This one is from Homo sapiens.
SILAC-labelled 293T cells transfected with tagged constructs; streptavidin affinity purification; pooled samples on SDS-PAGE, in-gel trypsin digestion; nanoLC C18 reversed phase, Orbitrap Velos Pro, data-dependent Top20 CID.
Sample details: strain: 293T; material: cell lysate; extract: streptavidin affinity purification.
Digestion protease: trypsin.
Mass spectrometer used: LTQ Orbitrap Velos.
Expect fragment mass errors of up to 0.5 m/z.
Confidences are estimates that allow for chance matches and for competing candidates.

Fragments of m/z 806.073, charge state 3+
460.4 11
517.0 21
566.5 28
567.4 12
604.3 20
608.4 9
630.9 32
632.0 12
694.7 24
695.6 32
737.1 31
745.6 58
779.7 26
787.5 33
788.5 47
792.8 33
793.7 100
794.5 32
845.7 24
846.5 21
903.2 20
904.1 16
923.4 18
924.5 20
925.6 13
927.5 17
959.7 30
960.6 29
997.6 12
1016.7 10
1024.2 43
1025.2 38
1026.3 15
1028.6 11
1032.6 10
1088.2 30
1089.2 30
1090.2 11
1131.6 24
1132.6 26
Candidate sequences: {"HLSDHLSELVEQTLSDLEQSK(+8.01)": "99%"}
Elemental formula: C96[13C]6H166N26[15N]2O39; Calculated mass: 2415.2009 Da; Explained intensity: 37%; Cleavages seen: 11 of 20; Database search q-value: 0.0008; Protein: U5 small nuclear ribonucleoprotein 200 kDa helicase (SNRNP200, O75643); Residues: 1780-1800; Order not fixed by the main ion series: H1-E8, L14-S15, S20-K21
Ion assignments: 460.4: b8 2+, 517.0: b9 2+, 566.5: b10 2+, 630.9: b11 2+, 694.7: b12 2+, 745.6: b13 2+, 845.7: b15 2+, 903.2: b16 2+, 927.5: y8, 959.7: b17 2+, 1024.2: b18 2+, 1028.6: y9, 1032.6: b9, 1088.2: b19 2+, 1131.6: b10 or b20 2+